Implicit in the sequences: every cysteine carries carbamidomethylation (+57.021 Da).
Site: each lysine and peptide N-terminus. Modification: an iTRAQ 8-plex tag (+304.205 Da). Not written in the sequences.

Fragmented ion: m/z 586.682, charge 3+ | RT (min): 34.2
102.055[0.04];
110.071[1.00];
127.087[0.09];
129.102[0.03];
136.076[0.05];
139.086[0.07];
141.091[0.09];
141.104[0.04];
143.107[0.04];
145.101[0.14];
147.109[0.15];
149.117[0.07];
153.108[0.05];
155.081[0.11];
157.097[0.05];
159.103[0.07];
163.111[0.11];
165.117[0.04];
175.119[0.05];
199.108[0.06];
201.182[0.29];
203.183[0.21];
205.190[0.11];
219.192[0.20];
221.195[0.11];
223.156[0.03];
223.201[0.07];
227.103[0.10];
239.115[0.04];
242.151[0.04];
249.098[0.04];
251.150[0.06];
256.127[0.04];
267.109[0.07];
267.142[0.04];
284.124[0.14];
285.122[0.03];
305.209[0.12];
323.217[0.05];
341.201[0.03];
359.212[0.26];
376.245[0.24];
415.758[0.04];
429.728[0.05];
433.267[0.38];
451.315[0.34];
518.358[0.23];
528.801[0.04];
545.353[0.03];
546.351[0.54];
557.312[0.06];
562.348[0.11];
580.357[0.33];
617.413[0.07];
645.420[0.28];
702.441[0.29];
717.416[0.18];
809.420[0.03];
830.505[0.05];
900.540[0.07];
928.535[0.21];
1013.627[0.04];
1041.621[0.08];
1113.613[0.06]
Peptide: AGLVGPELHEK
Confidence: very strong
Mods: only the fixed ones
Calculated monoisotopic mass: 1757.0297 Da
Share of listed intensity explained: 71%
Bond coverage: 9 of 10
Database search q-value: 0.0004
Order not shown by the fragments: P6-E7
Peak annotations: 110.071 = Imm-H, 546.351 = b3, 433.267 = b2, 451.315 = y1, 580.357 = y2, 702.441 = b5, 645.420 = b4, 359.212 = y3^2, 376.245 = b1, 518.358 = a3, 928.535 = b7, 717.416 = y3, 284.124 = internal GPE, 305.209 = intact tag, 155.081 = internal GP, 562.348 = y2-18, 227.103 = internal PE, 127.087 = internal GP-28, 1041.621 = b8, 267.109 = internal HE, 900.540 = a7, 251.150 = internal LH, 1113.613 = y7, 557.312 = y7^2, 199.108 = internal PE-28, 157.097 = internal VG, 830.505 = y4, 415.758 = y4^2, 102.055 = Imm-E, 528.801 = y6^2, 239.115 = internal HE-28, 249.098 = internal HE-18, 1013.627 = a8, 223.156 = internal LH-28, 129.102 = internal VG-28

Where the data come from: The specimen is from Capra hircus. Experimental condition: strain: Anhui white goat; material: ovary; itraq mix: prepubertal and pubertal ovaries. Protease used: trypsin. The instrument used was Q Exactive HF.